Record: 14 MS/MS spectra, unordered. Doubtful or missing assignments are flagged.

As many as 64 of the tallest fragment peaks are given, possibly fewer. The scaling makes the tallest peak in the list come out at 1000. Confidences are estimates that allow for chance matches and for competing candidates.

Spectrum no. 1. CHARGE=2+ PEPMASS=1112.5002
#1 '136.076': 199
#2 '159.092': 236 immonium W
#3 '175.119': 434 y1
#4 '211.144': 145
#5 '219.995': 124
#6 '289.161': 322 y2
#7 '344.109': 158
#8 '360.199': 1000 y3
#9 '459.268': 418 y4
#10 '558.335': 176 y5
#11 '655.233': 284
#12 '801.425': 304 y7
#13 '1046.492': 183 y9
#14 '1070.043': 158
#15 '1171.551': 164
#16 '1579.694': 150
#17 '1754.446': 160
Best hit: WQTGSGTQSNMNMNEVVANR
Conf.: fairly confident
Formula: C89H142N30O33S2
Bond coverage: 7 of 19

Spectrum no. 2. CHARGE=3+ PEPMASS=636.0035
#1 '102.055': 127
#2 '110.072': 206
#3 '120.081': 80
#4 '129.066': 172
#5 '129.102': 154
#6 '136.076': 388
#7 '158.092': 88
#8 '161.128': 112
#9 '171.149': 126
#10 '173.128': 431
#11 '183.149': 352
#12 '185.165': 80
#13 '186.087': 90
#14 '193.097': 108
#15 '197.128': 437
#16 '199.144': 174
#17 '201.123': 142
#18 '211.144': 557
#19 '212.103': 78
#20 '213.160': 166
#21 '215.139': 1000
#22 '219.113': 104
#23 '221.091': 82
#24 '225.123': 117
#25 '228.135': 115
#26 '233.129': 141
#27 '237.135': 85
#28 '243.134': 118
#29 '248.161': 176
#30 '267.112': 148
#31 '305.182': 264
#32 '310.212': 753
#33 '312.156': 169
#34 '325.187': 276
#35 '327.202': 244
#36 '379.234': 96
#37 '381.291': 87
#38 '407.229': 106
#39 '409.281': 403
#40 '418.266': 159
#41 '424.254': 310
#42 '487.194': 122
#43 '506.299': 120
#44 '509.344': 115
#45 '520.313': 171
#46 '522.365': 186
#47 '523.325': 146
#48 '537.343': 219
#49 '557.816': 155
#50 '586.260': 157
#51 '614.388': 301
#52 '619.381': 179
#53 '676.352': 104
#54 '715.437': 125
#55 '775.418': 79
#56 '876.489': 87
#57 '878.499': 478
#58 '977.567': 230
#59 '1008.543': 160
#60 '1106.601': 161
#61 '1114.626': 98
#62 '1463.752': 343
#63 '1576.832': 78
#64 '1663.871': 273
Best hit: no confident match

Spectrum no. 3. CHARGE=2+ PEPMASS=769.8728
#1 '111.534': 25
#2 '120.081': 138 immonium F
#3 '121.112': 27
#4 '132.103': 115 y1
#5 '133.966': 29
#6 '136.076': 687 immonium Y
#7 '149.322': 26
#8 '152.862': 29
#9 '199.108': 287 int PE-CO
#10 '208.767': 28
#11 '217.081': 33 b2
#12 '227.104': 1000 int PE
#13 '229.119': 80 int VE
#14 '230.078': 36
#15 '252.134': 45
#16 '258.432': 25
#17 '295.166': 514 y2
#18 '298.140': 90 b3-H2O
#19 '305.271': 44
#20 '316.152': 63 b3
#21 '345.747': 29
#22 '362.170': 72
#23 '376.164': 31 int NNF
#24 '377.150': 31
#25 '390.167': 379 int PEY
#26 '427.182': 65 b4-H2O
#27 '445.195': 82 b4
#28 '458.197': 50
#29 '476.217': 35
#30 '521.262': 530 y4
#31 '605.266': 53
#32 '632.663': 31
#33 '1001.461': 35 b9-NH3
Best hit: ESVEVNNFVPEYL
Conf.: confident
Formula: C70H103N15O24
Bond coverage: 6 of 12

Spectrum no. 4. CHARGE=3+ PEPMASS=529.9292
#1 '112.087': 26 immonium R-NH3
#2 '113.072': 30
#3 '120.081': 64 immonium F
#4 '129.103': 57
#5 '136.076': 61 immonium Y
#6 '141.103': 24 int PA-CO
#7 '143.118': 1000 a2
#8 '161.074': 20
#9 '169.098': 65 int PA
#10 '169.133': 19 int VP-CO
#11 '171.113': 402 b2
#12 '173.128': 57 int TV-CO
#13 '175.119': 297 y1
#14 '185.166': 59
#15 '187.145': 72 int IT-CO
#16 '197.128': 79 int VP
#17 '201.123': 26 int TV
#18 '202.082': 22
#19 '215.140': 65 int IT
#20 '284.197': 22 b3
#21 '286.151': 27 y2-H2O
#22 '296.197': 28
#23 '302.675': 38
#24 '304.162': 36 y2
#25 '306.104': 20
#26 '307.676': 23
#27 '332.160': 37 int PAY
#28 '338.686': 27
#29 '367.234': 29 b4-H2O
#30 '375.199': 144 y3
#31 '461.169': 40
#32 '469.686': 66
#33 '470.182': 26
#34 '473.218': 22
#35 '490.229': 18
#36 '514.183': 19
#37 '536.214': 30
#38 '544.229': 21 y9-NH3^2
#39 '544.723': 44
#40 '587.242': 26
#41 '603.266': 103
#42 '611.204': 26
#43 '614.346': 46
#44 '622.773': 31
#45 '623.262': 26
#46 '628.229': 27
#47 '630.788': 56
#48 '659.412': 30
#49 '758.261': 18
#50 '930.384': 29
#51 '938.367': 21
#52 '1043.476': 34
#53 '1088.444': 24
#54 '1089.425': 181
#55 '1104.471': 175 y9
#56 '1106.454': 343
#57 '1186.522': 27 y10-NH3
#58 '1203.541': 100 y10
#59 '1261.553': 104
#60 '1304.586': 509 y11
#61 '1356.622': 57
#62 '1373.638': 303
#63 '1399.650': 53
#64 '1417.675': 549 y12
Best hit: AVITVPAYFNDAER with a sodium ion in place of a proton (+21.982 Da) (unlocalised)
Conf.: fairly confident

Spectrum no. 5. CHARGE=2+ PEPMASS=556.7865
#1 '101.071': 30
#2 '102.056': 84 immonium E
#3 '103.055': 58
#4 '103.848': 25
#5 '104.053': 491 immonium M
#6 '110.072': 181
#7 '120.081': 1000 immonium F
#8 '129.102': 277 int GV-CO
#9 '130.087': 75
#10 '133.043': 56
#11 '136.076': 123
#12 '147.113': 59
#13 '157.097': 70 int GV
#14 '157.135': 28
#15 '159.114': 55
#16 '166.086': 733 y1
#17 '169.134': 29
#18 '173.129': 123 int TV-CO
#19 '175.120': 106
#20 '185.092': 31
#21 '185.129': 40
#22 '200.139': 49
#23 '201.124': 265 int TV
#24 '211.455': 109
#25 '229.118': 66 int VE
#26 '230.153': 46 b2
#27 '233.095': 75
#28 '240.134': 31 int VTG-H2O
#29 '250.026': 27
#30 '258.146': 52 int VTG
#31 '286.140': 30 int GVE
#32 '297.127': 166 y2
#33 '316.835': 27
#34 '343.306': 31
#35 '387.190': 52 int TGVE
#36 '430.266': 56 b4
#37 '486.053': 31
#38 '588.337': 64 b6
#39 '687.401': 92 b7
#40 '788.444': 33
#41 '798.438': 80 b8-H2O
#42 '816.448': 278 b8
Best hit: KTTVTGVEMF
Conf.: confident
Formula: C49H81N11O16S
Bond coverage: 6 of 9

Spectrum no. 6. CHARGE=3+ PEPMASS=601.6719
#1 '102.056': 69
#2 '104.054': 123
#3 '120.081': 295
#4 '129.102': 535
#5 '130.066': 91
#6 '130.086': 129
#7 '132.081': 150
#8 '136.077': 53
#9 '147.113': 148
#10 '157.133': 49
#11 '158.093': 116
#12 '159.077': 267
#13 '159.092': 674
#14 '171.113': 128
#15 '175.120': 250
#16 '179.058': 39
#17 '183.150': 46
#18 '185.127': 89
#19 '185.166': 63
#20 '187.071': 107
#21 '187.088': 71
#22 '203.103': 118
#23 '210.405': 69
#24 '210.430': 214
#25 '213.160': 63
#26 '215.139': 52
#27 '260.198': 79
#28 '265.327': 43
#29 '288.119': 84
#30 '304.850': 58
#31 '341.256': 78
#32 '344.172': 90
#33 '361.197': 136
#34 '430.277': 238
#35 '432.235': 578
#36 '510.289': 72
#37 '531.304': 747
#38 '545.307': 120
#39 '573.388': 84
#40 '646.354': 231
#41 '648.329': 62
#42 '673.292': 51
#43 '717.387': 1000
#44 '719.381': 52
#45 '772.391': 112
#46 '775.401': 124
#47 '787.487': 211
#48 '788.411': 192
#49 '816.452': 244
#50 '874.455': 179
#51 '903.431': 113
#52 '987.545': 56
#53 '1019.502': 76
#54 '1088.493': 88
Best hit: none found

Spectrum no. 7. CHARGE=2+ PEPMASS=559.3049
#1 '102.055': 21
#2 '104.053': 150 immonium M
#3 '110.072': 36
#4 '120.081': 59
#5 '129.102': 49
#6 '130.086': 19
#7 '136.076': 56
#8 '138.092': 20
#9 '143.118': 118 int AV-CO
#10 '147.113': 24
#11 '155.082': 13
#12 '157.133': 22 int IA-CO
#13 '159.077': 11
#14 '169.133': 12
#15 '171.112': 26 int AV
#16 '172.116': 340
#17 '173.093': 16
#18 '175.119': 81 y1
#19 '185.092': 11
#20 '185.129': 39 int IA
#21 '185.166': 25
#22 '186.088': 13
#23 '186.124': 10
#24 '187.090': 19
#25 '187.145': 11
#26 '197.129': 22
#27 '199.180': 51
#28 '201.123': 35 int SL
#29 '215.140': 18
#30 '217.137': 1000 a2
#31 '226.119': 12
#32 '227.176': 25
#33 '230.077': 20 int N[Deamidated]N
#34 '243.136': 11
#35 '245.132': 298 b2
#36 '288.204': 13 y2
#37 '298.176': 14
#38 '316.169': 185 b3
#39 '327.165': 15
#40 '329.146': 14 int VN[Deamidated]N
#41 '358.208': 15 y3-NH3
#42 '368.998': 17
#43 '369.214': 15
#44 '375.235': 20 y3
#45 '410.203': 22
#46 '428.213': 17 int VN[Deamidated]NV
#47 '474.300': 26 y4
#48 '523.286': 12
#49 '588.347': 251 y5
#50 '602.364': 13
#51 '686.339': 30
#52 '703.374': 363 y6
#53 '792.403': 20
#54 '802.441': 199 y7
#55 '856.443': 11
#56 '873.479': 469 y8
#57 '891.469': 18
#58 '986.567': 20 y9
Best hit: MIAVN[Deamidated]NVSLR
Conf.: confident
Formula: C47H84N14O15S
Bond coverage: 9 of 9

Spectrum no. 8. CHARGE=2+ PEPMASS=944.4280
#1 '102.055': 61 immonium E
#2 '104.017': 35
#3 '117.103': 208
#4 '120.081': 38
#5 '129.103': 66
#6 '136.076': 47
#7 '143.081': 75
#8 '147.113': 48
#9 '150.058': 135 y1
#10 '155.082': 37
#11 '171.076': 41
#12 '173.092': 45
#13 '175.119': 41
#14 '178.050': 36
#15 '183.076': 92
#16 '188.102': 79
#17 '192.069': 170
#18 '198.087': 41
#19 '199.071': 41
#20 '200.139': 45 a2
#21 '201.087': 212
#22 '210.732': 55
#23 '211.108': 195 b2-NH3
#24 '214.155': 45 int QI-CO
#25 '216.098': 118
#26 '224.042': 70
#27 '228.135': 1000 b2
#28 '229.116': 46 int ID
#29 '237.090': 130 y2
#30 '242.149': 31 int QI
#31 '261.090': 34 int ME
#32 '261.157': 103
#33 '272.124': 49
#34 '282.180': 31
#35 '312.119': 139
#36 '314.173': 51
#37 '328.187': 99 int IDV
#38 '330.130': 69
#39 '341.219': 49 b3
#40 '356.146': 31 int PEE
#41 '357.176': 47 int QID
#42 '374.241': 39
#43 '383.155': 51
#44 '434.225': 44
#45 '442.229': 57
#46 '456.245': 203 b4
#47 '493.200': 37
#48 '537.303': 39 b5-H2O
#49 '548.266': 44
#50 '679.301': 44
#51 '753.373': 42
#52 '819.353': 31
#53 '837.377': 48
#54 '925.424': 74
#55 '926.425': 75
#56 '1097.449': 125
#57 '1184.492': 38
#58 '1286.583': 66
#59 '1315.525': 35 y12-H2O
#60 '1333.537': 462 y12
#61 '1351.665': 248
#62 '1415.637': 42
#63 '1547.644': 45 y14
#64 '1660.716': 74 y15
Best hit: VQIDVPEEHTGSVMESM
Conf.: fairly confident
Formula: C78H126N20O30S2
Bond coverage: 6 of 16

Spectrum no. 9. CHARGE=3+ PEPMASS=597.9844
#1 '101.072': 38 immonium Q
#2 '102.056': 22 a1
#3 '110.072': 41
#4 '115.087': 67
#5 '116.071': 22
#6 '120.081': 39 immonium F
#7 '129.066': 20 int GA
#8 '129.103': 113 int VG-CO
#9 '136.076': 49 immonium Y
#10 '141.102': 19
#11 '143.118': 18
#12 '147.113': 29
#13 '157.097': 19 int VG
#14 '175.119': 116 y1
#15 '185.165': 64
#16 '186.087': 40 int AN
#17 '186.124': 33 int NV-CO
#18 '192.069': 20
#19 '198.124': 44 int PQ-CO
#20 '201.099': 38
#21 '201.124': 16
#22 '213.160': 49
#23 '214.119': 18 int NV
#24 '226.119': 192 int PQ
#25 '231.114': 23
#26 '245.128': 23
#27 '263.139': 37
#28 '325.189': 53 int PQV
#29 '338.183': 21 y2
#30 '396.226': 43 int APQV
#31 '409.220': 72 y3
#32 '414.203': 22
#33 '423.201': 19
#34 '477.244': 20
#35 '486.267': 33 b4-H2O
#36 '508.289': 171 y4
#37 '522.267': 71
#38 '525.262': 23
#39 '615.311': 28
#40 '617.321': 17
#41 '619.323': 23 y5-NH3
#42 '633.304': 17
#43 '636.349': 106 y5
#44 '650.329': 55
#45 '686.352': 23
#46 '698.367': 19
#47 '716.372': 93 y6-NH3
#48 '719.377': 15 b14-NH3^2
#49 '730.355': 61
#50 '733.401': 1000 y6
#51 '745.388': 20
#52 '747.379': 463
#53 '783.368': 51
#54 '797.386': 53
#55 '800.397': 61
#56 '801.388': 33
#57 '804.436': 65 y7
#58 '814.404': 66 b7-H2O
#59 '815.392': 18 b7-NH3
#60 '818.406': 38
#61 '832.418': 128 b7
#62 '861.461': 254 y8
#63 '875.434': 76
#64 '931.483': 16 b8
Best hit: EFKVE[Methyl]ANVGAPQVAYR
Conf.: tentative
Runners-up: E[Methyl]FKVEANVGAPQVAYR - doubtful

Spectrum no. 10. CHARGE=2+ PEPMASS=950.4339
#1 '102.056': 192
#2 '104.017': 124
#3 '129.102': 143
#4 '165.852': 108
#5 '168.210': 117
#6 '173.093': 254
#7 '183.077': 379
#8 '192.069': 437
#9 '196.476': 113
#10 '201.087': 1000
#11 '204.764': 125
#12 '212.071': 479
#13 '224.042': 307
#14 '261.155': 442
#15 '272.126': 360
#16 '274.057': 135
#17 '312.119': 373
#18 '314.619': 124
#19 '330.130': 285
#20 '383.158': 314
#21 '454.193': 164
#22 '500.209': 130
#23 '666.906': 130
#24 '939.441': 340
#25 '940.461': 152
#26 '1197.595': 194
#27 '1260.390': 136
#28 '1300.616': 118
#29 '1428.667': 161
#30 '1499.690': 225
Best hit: not identified

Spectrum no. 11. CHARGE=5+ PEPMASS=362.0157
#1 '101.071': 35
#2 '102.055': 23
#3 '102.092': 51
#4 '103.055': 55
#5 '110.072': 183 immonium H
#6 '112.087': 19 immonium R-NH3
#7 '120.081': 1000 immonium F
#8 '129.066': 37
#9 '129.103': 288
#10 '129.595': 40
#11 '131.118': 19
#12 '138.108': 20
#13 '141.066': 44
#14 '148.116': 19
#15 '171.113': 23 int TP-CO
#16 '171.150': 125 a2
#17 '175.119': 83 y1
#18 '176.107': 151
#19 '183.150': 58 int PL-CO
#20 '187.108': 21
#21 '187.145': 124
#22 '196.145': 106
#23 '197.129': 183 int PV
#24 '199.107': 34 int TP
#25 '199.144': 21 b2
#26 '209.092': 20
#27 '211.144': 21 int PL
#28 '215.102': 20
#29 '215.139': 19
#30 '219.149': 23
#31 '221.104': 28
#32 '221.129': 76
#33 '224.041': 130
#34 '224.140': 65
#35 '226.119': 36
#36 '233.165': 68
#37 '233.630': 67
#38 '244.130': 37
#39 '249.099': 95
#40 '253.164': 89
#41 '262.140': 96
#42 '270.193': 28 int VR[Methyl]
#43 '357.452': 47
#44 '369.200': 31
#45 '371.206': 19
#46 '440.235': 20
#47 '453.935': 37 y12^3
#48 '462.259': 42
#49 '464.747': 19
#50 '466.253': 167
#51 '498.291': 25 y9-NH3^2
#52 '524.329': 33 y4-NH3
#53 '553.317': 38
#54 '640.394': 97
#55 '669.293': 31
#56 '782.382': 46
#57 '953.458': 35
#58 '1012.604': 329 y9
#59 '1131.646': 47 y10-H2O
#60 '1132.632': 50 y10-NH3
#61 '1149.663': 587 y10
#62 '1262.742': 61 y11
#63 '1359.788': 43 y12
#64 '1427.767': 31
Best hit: VVFTPLHGTANKPVR[Methyl]R
Conf.: tentative

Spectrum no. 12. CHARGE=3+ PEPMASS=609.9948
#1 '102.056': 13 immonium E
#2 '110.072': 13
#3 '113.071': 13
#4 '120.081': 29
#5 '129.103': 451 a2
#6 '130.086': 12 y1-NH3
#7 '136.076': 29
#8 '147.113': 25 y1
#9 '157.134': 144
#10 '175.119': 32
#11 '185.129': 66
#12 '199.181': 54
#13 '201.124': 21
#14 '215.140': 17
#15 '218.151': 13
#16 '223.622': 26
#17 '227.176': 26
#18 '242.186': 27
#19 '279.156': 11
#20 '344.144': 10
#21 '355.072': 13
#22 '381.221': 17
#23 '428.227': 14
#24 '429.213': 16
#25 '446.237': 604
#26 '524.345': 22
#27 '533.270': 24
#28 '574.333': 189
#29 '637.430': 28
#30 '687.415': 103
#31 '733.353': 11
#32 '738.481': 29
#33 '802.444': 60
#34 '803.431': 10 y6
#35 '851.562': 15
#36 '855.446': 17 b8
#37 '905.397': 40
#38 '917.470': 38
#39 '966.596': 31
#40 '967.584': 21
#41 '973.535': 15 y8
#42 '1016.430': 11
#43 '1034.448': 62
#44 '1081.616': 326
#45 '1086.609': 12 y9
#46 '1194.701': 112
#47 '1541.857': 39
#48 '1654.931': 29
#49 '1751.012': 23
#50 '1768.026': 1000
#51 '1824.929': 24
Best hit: VGDEVEIIGLQE[Methyl]E[Methyl]NKK
Conf.: doubtful

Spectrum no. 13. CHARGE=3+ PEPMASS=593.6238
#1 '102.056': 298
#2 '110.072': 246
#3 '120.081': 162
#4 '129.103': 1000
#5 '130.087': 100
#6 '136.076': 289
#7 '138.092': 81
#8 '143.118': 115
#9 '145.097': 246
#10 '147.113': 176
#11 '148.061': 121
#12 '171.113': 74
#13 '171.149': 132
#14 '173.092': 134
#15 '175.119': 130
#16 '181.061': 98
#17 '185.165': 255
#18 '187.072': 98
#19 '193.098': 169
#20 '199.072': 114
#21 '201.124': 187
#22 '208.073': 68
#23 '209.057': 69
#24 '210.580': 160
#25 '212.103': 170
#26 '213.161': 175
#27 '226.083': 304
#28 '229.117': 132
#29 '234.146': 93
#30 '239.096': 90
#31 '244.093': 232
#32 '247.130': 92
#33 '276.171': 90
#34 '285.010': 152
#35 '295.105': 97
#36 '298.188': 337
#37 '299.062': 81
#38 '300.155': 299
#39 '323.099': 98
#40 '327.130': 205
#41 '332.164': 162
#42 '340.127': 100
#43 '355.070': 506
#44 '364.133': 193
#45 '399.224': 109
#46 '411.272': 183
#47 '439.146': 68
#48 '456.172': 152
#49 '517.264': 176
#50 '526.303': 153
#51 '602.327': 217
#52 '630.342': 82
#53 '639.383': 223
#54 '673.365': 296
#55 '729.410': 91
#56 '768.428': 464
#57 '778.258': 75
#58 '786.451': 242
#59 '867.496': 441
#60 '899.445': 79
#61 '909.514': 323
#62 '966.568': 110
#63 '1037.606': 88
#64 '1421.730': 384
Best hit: unassigned

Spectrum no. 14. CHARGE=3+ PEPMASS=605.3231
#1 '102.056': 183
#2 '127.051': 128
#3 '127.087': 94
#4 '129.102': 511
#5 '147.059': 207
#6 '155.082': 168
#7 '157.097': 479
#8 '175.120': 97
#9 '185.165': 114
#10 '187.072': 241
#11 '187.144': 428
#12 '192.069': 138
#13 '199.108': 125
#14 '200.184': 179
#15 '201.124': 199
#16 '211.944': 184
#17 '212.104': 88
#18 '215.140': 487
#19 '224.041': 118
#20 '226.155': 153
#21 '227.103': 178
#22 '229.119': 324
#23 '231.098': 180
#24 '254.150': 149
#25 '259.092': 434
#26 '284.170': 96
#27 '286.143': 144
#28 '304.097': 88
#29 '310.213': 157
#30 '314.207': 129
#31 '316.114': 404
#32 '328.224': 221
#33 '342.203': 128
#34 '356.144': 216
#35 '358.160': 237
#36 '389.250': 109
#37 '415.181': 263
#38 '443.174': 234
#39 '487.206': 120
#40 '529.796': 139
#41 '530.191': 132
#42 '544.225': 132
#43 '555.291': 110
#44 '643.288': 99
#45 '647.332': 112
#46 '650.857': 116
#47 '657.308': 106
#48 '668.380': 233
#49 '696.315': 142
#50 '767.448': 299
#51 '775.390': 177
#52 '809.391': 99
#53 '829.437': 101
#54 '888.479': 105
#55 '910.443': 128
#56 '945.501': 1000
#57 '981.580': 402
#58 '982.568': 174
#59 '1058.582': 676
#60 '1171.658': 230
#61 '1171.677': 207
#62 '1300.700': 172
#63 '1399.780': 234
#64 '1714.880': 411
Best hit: no peptide assigned

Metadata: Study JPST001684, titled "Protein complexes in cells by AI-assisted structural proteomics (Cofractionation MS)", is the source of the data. The sample material stems from Bacillus subtilis subsp. subtilis str. 168. Proteolysis was carried out with trypsin. The measurements were made on Q Exactive.